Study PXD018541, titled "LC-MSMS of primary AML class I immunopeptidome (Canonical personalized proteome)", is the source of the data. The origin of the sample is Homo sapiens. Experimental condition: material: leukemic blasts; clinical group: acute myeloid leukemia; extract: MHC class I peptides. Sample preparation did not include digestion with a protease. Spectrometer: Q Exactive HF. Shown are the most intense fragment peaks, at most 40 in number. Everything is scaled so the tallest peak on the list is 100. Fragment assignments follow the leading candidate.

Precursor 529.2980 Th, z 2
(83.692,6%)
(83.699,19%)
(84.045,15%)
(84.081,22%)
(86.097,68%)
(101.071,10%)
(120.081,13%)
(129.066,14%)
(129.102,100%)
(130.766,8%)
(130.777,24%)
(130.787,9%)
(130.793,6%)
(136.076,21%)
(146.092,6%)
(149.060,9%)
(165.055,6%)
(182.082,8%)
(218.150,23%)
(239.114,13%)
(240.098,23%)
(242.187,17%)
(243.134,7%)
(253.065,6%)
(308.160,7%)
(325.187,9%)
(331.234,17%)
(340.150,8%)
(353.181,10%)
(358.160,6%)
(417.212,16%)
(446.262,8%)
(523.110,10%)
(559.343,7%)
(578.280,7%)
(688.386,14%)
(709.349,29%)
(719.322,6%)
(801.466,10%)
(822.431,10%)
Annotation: 84.045 is imm(E-H2O); 84.081 is imm(K-NH3); 86.097 is imm(L/I); 101.071 is a1; 218.150 is y2; 239.114 is b2-H2O; 240.098 is b2-NH3; 331.234 is y3; 340.150 is internal-ELD-H2O; 353.181 is b3-NH3; 358.160 is internal-ELD; 446.262 is y4; 559.343 is y5; 688.386 is y6; 709.349 is b6-H2O; 801.466 is y7; 822.431 is b7-H2O
Likeliest peptide: QQIELDLKA - confident
Elemental formula: C46H80N12O16
Explained intensity: 47%
Residues the ladder does not order: K8-A9